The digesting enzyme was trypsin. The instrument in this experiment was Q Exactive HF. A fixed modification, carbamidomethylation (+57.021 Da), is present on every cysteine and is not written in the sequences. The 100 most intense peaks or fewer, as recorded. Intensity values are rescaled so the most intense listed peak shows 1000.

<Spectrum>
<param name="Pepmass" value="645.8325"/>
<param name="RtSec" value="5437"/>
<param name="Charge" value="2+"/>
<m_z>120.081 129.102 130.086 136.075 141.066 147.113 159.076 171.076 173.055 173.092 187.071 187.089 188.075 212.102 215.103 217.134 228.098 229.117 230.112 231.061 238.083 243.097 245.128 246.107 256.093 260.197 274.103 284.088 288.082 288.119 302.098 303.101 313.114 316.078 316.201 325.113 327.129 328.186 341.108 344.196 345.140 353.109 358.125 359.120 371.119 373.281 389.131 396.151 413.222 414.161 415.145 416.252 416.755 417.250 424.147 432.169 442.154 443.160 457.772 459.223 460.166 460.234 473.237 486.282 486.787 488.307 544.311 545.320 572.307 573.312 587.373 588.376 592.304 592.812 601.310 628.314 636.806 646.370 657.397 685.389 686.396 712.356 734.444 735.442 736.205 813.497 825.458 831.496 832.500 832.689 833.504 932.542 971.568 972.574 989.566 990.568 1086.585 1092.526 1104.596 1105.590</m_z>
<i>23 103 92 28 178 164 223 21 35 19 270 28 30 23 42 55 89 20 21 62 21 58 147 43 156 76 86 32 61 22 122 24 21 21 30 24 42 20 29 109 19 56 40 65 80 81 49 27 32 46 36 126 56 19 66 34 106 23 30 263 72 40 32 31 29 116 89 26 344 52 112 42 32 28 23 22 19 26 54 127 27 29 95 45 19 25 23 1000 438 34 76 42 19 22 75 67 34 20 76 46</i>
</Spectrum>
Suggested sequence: ADDGTPFVDLIK (99%)
Theoretical neutral mass: 1289.6503 Da
Error: +0.1 ppm
Share of listed intensity explained: 75%
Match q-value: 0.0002
Order not fixed by the main ion series: A1-D2
Peak assignments: y7 831.496 | y7 iso1 832.500 | internal PFVDL 572.307 | b2 187.071 | internal PFVD 459.223 | a2 159.076 | y1 147.113 | internal PF 245.128 | internal PFVDLI 685.389 | y7 2+ 416.252 | b3 302.098 | y4 488.307 | y5 587.373 | internal PFV 344.196 | b5-H2O 442.154 | y1-H2O 129.102 | y6 734.444 | y1-NH3 130.086 | a3 274.103 | y3 373.281 | y7 iso2 833.504 | y10 1104.596 | y2 260.197 | y9 989.566 | b5 460.166 | y9 iso1 990.568 | b4 359.120 | internal DD 231.061 | internal DDG 288.082 | y7 2+ iso1 416.755 | internal PF-CO 217.134 | internal PFVDL iso1 573.312 | internal DDGT 389.131 | y10 iso1 1105.590 | y6 iso1 735.442 | internal VD 215.103 | y8 932.542 | y5 iso1 588.376 | internal DG 173.055 | y10-H2O 1086.585 | a5 432.169 | b3-H2O 284.088 | y9-H2O 2+ 486.282 | b2 iso1 188.075 | y8-H2O 2+ 457.772 | b4-H2O 341.108 | y9-H2O 2+ iso1 486.787 | internal PFVDLI iso1 686.396 | b3 iso1 303.101 | b5-H2O iso1 443.160 | y11-H2O 2+ 601.310 | Imm-F 120.081 | internal VDL 328.186 | internal DL 229.117